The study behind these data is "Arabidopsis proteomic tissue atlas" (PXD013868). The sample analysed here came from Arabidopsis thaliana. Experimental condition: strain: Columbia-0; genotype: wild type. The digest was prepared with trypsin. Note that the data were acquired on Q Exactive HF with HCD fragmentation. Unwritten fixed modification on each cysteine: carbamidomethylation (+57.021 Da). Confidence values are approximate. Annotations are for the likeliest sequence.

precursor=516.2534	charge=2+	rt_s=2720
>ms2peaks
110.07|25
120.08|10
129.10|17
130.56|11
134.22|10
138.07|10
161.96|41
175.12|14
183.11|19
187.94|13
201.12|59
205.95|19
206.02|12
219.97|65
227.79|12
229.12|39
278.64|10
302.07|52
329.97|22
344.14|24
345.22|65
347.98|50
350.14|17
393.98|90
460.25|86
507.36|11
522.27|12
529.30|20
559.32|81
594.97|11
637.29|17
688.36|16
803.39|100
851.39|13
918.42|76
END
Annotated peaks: {"175.12": "y1", "345.22": "y3", "460.25": "y4", "559.32": "y5", "688.36": "y6", "803.39": "y7", "918.42": "y8", "229.12": "b2", "344.14": "b3", "201.12": "a2"}
Sequence: LDDEVN[Deamidated]GLR (prob. 99%)
Mods: deamidation on N6
Mass error: -0.8 ppm
Share of listed intensity explained: 49%
Bonds covered: 7 of 8
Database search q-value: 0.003
Order not shown by the fragments: G7-L8